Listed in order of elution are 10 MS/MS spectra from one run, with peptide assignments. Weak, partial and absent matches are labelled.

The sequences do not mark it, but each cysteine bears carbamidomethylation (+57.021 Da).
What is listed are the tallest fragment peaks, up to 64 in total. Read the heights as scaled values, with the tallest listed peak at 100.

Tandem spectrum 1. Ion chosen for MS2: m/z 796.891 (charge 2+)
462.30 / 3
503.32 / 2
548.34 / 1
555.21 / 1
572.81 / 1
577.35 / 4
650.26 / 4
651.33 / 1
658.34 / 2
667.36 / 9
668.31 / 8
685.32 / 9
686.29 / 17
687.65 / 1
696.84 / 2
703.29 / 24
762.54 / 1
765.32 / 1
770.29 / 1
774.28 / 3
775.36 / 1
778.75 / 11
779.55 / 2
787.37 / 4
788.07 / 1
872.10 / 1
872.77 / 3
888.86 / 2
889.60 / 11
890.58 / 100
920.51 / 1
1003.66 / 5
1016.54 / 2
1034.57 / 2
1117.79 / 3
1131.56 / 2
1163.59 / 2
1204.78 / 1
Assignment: AESTSNIPPLDGEEK[Label:13C(6)] - good
Monoisotopic mass: 1591.7673 Da
Protein: Transcription elongation factor SPT5 (SPT5, P27692)
Residues whose order the peaks leave open: A1-E2, S3-S5, P8-K15
Peak identities: b7-H2O (685.32), b7-NH3 (686.29), y13²⁺ (696.84), b7 (703.29), y8 (890.58), y9 (1003.66), y10 (1117.79)

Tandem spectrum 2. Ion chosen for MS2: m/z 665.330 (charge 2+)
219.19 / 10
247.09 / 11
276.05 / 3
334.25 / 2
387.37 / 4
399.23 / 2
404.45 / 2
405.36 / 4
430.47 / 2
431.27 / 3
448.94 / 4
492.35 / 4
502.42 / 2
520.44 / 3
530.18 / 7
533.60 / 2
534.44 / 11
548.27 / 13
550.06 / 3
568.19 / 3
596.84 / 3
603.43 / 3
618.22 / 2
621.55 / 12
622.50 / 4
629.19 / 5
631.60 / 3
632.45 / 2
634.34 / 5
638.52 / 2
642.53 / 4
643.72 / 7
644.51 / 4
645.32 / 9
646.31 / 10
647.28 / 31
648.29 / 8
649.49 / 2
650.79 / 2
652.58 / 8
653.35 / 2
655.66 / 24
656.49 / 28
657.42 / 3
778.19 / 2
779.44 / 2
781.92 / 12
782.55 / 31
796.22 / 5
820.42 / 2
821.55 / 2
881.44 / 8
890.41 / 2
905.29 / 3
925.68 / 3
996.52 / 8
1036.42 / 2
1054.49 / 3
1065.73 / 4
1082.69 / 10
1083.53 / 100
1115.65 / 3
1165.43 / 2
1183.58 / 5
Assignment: FVSDVLEEEEK[Label:13C(6)] - fair
Peak identities: a2 (219.19), b2 (247.09), b3 (334.25), b4-H2O (431.27), b5-H2O (530.18), b5 (548.27), precursor-H2O²⁺ (656.49), y6 (782.55), y7 (881.44), y8 (996.52), y9 (1083.53)

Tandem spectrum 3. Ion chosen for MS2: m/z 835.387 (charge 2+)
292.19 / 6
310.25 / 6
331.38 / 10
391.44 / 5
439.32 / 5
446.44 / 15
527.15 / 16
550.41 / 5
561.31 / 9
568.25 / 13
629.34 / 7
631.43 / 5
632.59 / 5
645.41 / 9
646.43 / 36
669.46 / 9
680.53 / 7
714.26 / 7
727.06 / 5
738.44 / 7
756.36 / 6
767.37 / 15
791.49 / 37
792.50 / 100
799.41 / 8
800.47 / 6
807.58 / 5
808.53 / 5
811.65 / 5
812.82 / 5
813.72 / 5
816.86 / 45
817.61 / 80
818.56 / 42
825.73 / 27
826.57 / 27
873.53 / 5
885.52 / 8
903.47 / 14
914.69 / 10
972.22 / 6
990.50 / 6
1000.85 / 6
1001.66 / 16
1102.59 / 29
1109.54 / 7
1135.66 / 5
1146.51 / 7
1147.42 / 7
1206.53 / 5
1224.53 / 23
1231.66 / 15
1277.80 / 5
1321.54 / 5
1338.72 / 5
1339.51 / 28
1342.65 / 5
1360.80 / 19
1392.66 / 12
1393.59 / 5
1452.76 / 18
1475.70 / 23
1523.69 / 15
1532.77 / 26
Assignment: HGDEETSFSLDDIAK[Label:13C(6)] - firm
Monoisotopic mass: 1668.7574 Da
Protein: tRNA (34-2'-O)-methyltransferase regulator RTT10 (RTT10, Q08924)
Residues whose order the peaks leave open: L10-K15
Peak identities: b3-H2O (292.19), b3 (310.25), b4 (439.32), b5 (568.25), b6 (669.46), y6 (680.53), b7 (756.36), y7 (767.37), precursor-H2O²⁺ (826.57), b8-H2O (885.52), b8 (903.47), y8 (914.69), b9 (990.50), y9 (1001.66), y10 (1102.59), y11 (1231.66), y12-H2O (1342.65), y12 (1360.80), y13 (1475.70), y14 (1532.77)

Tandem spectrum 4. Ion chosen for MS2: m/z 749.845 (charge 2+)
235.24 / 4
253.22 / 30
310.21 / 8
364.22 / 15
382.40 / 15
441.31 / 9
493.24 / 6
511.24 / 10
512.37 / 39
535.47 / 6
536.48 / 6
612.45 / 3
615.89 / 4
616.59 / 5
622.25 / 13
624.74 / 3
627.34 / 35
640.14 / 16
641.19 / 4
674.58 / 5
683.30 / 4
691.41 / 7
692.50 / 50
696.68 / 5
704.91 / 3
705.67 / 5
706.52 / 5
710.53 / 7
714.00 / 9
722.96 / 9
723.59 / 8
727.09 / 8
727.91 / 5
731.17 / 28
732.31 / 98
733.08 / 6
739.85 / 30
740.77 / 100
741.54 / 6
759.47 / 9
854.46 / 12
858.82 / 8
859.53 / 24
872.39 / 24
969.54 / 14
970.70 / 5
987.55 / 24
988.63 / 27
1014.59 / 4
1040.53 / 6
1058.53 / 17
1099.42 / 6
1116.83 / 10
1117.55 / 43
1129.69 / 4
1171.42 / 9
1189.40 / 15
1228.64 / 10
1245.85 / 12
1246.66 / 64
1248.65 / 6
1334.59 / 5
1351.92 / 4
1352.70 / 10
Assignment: DHEEELIDAMYK[Label:13C(6)] - fair
Peak identities: b2-H2O (235.24), b2 (253.22), b3-H2O (364.22), b3 (382.40), b4-H2O (493.24), b4 (511.24), a5 (612.45), b5-H2O (622.25), b5 (640.14), b5+i (641.19), y11²⁺ (692.50), precursor-H2O²⁺ (740.77), y7 (859.53), y8 (988.63), y9 (1117.55), y10-H2O (1228.64), y10 (1246.66)

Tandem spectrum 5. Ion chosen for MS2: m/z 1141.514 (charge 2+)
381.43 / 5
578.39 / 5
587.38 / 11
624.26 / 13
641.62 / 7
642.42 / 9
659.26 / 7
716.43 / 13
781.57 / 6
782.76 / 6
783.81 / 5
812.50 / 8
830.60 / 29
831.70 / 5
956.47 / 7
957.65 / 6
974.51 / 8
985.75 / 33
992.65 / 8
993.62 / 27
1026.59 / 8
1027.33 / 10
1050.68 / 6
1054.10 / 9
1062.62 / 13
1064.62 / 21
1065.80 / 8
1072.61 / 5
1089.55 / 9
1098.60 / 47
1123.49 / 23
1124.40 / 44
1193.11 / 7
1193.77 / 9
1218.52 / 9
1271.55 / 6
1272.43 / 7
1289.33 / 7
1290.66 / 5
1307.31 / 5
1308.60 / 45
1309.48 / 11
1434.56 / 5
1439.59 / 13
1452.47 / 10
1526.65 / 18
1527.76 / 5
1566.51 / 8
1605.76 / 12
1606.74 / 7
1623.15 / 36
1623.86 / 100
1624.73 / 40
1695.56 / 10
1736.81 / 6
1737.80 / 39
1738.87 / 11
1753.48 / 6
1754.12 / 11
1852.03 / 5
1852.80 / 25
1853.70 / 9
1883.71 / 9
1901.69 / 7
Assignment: ASASIDNPSMDEAYNESLYAK[Label:13C(6)] - firm
Monoisotopic mass: 2281.0152 Da
Protein: Deoxyribonuclease Tat-D (YBL055C, P34220)
Residues whose order the peaks leave open: A1-S2, S4-I5, S17-K21
Peak identities: y5 (587.38), b7-NH3 (642.42), b7 (659.26), y6 (716.43), y14²⁺ or y7-H2O (812.50), y7 (830.60), y7+i (831.70), b10-H2O (956.47), b10 (974.51), y8 (993.62), y18²⁺ (1027.33), y19²⁺ (1062.62), y9 (1064.62), y9+i (1065.80), b11-NH3 (1072.61), b11 (1089.55), y10 (1193.77), b12 (1218.52), b13-H2O (1271.55), b13-NH3 (1272.43), b13 (1289.33), y11-H2O (1290.66), y11 (1308.60), y11+i (1309.48), b14-H2O (1434.56), y12 (1439.59), b14 (1452.47), y13 (1526.65), y13+i (1527.76), b15 (1566.51), y14-H2O (1605.76), y14 (1623.86), y14+i (1624.73), b16 (1695.56), y15 (1737.80), y15+i (1738.87), y16 (1852.80), y16+i (1853.70)

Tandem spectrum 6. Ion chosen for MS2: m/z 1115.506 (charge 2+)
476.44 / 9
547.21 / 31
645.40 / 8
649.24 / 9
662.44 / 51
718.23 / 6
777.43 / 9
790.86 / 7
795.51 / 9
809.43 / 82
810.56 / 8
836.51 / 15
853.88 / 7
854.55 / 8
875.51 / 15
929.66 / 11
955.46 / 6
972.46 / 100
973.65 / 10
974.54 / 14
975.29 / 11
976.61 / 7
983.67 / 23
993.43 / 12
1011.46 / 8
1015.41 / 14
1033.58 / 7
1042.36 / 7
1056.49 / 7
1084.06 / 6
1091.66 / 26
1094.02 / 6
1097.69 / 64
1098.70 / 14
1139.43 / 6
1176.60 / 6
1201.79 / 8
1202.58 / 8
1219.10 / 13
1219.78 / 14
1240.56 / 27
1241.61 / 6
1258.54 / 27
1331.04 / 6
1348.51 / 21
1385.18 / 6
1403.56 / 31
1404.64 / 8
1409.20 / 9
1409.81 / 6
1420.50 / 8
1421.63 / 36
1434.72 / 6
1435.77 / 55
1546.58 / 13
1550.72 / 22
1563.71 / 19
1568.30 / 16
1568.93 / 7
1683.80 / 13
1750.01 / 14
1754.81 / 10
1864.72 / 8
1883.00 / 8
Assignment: TYTDWQSEQLYFDAQNSK[Label:13C(6)] - good
Monoisotopic mass: 2228.9958 Da
Protein: Protein BCH1 (BCH1, Q05029)
Residues whose order the peaks leave open: T1-D4, L10-K18
Peak identities: b5-H2O (649.24), b6-H2O (777.43), b6 (795.51), a7 (854.55), y14²⁺ (875.51), y16-H2O²⁺ (974.54), y16²⁺ or a8 (983.67), b8-H2O (993.43), b8 (1011.46), y9 (1091.66), b9 (1139.43), y10-H2O (1201.79), y10 (1219.78), y11 (1348.51), y12 (1435.77), y13 (1563.71), y14 (1750.01)

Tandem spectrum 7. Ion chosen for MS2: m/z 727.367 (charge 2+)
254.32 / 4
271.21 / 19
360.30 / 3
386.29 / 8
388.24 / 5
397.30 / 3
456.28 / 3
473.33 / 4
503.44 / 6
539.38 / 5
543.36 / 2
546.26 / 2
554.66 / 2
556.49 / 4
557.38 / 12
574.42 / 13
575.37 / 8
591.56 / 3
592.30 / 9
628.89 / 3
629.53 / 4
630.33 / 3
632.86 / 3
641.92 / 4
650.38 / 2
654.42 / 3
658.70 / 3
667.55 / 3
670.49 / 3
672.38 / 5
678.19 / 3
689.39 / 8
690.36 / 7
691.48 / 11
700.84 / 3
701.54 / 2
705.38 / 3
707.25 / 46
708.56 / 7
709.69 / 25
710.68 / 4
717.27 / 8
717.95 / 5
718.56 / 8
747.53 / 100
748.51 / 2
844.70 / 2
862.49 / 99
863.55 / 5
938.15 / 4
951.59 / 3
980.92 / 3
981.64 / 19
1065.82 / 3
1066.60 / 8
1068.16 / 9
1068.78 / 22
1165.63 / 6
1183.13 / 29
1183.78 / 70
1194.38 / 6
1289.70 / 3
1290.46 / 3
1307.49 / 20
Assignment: NGVDSLDPFDQIK[Label:13C(6)] - firm
Monoisotopic mass: 1452.7192 Da
Protein: Vacuolar protein sorting-associated protein 1 (VPS1, P21576)
Residues whose order the peaks leave open: G2-V3, L6-D7, P8-K13
Peak identities: b3-NH3 (254.32), b3 (271.21), b4 (386.29), b5-NH3 (456.28), b5 (473.33), y10²⁺ (592.30), y12²⁺ (670.49), b7 (701.54), precursor-H2O²⁺ (718.56), y8 (981.64), y9 (1068.78), y10-H2O (1165.63), y10 (1183.78)

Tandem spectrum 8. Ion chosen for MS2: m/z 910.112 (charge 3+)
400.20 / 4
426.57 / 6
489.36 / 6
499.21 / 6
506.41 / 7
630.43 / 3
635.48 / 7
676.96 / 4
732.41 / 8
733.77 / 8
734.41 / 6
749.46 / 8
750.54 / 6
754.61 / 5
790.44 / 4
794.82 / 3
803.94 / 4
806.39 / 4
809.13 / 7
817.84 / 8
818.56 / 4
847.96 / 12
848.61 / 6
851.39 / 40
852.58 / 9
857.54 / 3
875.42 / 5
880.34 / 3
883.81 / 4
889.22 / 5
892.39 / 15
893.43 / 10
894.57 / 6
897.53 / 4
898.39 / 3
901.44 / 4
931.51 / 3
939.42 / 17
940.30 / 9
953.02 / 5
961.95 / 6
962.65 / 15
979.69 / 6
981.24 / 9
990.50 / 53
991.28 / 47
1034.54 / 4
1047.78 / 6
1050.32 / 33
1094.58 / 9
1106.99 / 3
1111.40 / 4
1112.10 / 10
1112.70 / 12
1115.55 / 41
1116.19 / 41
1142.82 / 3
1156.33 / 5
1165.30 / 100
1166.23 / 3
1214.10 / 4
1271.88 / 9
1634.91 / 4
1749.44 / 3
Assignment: GENVVMLGEVDIDK[Label:13C(6)]EDQPLEAMER[Label:13C(6)] - good
Monoisotopic mass: 2727.3134 Da
Protein: LSM1-LSM7 complex subunit LSM1 (LSM1, P47017)
Residues whose order the peaks leave open: G1-E2, N3-V4, L7-E15, P18-R24
Peak identities: b4 (400.20), b5 (499.21), b6 (630.43), b15²⁺ (817.84), y7 (851.39), y7+i (852.58), b16²⁺ (875.42), a9 (901.44), b17²⁺ (939.42), y8-NH3 (962.65), y18²⁺ (1050.32), y9 (1094.58), y19²⁺ (1115.55), y20²⁺ (1165.30), y22²⁺ (1271.88), b15 (1634.91)

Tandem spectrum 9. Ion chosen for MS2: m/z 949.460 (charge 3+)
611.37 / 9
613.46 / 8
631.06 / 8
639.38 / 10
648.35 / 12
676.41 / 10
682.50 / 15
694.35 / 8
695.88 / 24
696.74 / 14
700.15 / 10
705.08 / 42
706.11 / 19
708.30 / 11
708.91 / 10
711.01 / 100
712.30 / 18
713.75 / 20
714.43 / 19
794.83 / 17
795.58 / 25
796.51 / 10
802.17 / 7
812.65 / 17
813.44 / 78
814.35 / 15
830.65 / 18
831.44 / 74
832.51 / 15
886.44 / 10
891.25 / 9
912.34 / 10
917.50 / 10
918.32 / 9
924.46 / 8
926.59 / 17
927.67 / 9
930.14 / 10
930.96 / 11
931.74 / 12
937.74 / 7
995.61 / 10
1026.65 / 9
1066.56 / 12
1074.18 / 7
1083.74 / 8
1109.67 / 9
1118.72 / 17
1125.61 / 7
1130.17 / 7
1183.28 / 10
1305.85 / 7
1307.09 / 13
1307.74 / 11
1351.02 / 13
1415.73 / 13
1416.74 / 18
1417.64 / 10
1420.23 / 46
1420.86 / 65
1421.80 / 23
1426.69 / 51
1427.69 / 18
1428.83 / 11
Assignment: FSSEHPDPVETSIPEQAAEIAEELSK[Label:13C(6)] - good
Monoisotopic mass: 2845.3601 Da
Protein: Pre-mRNA-splicing factor ATP-dependent RNA helicase PRP43 (PRP43, P53131)
Residues whose order the peaks leave open: F1-H5, P6-E10, T11-I13, P14-Q16, E23-K26
Peak identities: y5 (611.37), y6 (682.50), b13-H2O²⁺ (705.08), y13²⁺ (711.01), y7 (795.58), y7+i (796.51), y15-H2O²⁺ (802.17), b16²⁺ (891.25), y8 (924.46), y9 (995.61), b19²⁺ (1026.65), y10 (1066.56), b20-H2O²⁺ (1074.18), b21-H2O²⁺ (1109.67), b21²⁺ (1118.72), b10 (1125.61), y21²⁺ (1130.17), b22²⁺ (1183.28), y12-H2O (1305.85), y13 (1420.86), y13+i (1421.80), b13 (1426.69), b13+i (1427.69)

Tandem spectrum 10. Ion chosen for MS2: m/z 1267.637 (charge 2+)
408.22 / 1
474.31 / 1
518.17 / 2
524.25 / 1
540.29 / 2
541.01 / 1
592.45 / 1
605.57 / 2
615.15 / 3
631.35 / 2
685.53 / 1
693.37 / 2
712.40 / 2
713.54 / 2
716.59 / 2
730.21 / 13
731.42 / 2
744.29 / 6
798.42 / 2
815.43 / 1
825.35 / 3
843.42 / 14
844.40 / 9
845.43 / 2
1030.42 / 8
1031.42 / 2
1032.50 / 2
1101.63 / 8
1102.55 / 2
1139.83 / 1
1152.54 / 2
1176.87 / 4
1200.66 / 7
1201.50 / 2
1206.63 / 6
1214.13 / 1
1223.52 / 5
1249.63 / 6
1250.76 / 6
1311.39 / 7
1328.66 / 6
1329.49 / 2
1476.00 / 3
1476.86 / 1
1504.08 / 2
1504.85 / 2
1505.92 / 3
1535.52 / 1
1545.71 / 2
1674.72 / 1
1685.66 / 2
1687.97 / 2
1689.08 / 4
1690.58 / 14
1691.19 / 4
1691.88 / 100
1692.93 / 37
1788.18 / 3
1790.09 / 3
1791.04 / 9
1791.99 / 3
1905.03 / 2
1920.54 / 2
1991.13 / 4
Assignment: IGMAEEIVPLFQVAWNDAANPDK[Label:13C(6)] - tentative
Peak identities: b6 (631.35), b7 (744.29), b8-H2O (825.35), b8 (843.42), b8+i (844.40), b11 (1200.66), b11+i (1201.50), y11 (1206.63), b12 (1328.66), b12+i (1329.49), y15 (1691.88), y15+i (1692.93), y16 (1791.04), y16+i (1791.99)

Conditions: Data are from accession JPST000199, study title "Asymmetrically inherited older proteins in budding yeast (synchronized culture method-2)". Organism: Saccharomyces cerevisiae. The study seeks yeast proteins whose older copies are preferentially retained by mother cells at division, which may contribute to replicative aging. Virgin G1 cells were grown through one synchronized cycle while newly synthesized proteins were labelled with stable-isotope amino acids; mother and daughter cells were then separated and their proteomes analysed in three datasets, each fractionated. Recorded for this sample: run type: fraction series; material: mother cells; time: one synchronized cell cycle from virgin G1 cells; fraction: 2. The proteins had been digested by trypsin. MS instrument: LTQ Orbitrap. Fragment m/z values are accurate only to about 0.5.